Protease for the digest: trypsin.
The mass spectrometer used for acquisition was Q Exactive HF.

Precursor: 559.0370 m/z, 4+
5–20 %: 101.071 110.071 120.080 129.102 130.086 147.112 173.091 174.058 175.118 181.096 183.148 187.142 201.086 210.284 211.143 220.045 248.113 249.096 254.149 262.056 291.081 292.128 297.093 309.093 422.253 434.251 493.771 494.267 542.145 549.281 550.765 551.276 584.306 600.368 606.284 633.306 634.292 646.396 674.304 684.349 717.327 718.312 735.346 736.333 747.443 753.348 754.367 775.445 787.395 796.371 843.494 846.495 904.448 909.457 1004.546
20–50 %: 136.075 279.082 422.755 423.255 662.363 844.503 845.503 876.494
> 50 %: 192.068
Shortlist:
* QHIGDTTLAEYQTIIDMKR (confidence 0.99)
Molecular formula: C96H157N27O32S
Calculated mass: 2232.1209 Da
Precursor error: -0.9 ppm
Bond coverage: 10 of 18
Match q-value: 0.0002
Fragment matches: {"101.071": "a1", "110.071": "imm. H", "136.075": "imm. Y", "175.118": "y1", "248.113": "b2-H2O", "249.096": "b2-NH3", "434.251": "y3", "493.771": "y8-H2O++", "494.267": "y12+++", "549.281": "y4", "584.306": "y9++", "606.284": "b11-H2O++", "634.292": "b6-H2O", "662.363": "y5", "684.349": "y11++", "735.346": "b7-H2O", "753.348": "b7", "775.445": "y6", "876.494": "y7", "1004.546": "y8"}